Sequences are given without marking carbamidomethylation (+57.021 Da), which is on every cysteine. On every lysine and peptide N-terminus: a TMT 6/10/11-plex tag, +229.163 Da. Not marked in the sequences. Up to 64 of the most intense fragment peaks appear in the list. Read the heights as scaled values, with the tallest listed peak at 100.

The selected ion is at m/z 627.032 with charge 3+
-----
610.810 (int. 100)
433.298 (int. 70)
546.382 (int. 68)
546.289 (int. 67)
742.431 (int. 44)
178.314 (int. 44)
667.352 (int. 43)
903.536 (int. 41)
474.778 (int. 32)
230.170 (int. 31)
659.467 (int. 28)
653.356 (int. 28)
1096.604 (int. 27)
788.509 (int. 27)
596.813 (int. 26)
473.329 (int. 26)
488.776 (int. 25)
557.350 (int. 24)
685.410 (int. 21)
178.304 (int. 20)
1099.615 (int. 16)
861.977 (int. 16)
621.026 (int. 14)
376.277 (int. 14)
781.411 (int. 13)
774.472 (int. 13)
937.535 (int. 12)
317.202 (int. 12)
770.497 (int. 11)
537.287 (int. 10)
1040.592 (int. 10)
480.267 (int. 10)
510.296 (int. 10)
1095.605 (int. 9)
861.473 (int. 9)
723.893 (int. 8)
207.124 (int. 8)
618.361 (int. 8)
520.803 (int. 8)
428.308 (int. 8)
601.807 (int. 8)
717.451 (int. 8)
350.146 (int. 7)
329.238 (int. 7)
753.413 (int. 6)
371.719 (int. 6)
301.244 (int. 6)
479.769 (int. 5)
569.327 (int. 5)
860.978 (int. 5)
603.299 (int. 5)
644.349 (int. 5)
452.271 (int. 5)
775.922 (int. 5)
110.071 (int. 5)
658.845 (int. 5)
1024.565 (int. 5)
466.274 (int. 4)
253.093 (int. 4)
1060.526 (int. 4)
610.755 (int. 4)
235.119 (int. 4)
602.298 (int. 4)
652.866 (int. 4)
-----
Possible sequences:
  VVEQGPHDELLGK	99%
Elemental formula: C78[13C]8H141N19[15N]2O25
Theoretical neutral mass: 1878.0617 Da
Share of listed intensity explained: 69%
Bond coverage: 12 of 12
Observed mass: 1878.074 Da
Fragment assignments:
| m/z | ion |
|---|---|
| 110.071 | immonium H |
| 207.124 | internal PH-CO |
| 230.170 | cleaved tag |
| 235.119 | internal PH |
| 253.093 | internal HD |
| 301.244 | a1 |
| 329.238 | b1 |
| 350.146 | internal PHD |
| 376.277 | y1 |
| 428.308 | b2 |
| 433.298 | y2 |
| 452.271 | y6++ |
| 479.769 | b7-H2O++ |
| 488.776 | b7++ |
| 520.803 | y7++ |
| 537.287 | b8-H2O++ |
| 546.289 | b8++ |
| 546.382 | y3 |
| 557.350 | b3 |
| 569.327 | y8++ |
| 601.807 | b9-H2O++ |
| 602.298 | b9-NH3++ |
| 610.810 | b9++ |
| 621.026 | precursor-H2O+++ |
| 652.866 | y10-H2O++ |
| 653.356 | y10-NH3++ |
| 658.845 | b10-NH3++ |
| 659.467 | y4 |
| 667.352 | b10++ |
| 685.410 | b4 |
| 723.893 | b11++ |
| 742.431 | b5 |
| 770.497 | y5-H2O |
| 775.922 | y12++ |
| 788.509 | y5 |
| 903.536 | y6 |
| 1040.592 | y7 |
Likely also present: SYGPFPK, charge 2, m/z 627.37; its peaks: y2 473.329, b2 480.267, y4 717.451, y5 774.472, b5 781.411, y6 937.535

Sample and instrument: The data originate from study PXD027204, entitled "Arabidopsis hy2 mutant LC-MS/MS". Organism(s): Arabidopsis thaliana. Proteolytic enzyme: trypsin. Acquired on Orbitrap Fusion Lumos with HCD.